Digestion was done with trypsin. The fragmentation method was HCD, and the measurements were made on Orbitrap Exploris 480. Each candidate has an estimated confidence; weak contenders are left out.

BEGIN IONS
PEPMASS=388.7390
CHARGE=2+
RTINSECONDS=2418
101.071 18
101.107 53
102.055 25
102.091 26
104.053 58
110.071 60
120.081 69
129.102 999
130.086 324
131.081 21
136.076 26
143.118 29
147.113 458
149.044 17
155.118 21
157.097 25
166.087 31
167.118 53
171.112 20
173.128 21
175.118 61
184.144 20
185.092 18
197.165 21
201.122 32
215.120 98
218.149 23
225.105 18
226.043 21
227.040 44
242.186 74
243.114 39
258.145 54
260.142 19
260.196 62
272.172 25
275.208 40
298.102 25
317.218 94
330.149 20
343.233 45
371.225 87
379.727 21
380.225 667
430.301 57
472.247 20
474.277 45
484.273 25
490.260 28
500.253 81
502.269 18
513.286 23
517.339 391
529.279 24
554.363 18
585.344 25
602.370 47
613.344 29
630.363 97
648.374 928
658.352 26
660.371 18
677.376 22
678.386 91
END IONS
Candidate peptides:
1) KMSLGIK (0.99)
Mods: none
Error: +1.1 ppm
Bond coverage: 6 of 6
Precursor neutral mass: 775.463 Da
Residues the ladder does not order: none
Ion assignments:
mz,ion
101.107,a1
104.053,immonium M
129.102,y1-18
130.086,y1-17
143.118,int LG-28
147.113,y1
171.112,int LG
173.128,int SL-28
201.122,int SL
242.186,y2-18
243.114,b2-17
258.145,int SLG
260.142,b2
260.196,y2
317.218,y3
330.149,b3-17
380.225,precursor-17^2
430.301,y4
500.253,b5-17
517.339,y5
602.370,a6
630.363,b6
648.374,y6